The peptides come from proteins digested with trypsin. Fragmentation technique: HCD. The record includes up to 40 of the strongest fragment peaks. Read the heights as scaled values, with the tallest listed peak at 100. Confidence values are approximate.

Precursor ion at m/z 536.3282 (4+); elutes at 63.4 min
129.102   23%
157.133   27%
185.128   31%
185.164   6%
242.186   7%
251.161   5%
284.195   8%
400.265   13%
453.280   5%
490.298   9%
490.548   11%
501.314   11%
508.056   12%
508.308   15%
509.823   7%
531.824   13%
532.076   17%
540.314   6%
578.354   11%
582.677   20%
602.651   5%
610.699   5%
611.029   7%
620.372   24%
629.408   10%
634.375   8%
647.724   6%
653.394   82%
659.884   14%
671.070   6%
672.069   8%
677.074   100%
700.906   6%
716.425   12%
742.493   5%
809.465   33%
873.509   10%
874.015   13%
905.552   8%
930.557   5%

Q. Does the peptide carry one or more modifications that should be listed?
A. No modification to report.

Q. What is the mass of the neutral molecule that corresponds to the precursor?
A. Mass (neutral) 2141.284 Da, computed as (m/z − 1.00728) × 4.

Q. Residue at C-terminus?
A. It is lysine (K).

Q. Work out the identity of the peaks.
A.
m/z 400.265: y3+
m/z 501.314: y4+
m/z 251.161: y4++
m/z 629.408: y5+
m/z 742.493: y6+
m/z 905.552: y7+
m/z 453.280: y7++
m/z 509.823: y8++
m/z 578.354: y9++
m/z 659.884: y10++
m/z 716.425: y11++
m/z 809.465: y12++
m/z 873.509: y13++
m/z 582.677: y13+++
m/z 620.372: y14+++
m/z 653.394: y15+++
m/z 490.298: y15++++
m/z 677.074: y16+++
m/z 508.056: y16++++
m/z 185.128: b2+
m/z 284.195: b3+
m/z 700.906: b11++
m/z 129.102: y1-H2O+
m/z 157.133: a2+
m/z 531.824: parent-H2O++++
m/z 532.076: parent-NH3++++
m/z 242.186: internal-LK
m/z 490.548: y15++++ iso1
m/z 508.308: y16++++ iso1
m/z 874.015: y13++ iso1

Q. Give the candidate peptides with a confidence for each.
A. IAVLKWLYHLYIKTPRK 99%